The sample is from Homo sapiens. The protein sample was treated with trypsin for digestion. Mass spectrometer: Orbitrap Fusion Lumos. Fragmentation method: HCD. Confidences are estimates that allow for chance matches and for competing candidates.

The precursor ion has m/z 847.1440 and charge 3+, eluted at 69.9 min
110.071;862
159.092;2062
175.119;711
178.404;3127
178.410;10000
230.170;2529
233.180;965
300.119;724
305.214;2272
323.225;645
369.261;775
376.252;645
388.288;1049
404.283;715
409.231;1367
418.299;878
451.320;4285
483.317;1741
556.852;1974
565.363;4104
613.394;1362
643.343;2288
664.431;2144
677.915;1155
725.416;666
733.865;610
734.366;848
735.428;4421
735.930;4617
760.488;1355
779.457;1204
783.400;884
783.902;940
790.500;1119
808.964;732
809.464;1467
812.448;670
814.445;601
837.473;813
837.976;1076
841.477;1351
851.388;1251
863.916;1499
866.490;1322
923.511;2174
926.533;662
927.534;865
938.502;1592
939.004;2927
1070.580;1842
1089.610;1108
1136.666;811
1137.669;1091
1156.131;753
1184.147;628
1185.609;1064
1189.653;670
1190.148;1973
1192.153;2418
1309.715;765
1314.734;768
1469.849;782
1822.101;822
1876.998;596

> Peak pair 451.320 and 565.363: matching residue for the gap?
The step is 114.043; asparagine (N) has residue mass 114.043 and matches it.

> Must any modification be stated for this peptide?
Yes, this peptide has a TMTpro tag on the N-terminus, a TMTpro tag on K1 and a TMTpro tag on K14.

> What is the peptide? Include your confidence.
#1 (tmtpro)-K(tmtpro)VEFLEDFGSDVNK(tmtpro) 99%

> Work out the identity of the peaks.
| m/z | ion |
|---|---|
| 735.930 | b7++ 13C |
| 735.428 | b7++ |
| 451.320 | y1 |
| 565.363 | y2 |
| 939.004 | b11++ 13C |
| 305.214 | intact tag |
| 923.511 | y6 |
| 664.431 | y3 |
| 556.852 | b4++ |
| 1070.580 | y7 |
| 483.317 | b3++ |
| 938.502 | b11++ |
| 613.394 | b5++ |
| 841.477 | precursor-NH3+++ |
| 866.490 | y5 |
| 779.457 | y4 |
| 677.915 | b6++ |
| 837.976 | b9++ 13C |
| 1185.609 | y8 |
| 837.473 | b9++ |
| 1469.849 | b7 |
| 369.261 | b1++ |
| 808.964 | b8++ |

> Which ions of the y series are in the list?
y1, y2, y3, y4, y5, y6, y7 and y8.

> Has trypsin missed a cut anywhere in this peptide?
1, C-terminal to K1.

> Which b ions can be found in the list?
b1, b3, b4, b5, b6, b7, b8, b9 and b11.

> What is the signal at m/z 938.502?
Identity of m/z 938.502: b11++ - the first 11 residues (KVEFLEDFGSD), charge 2+.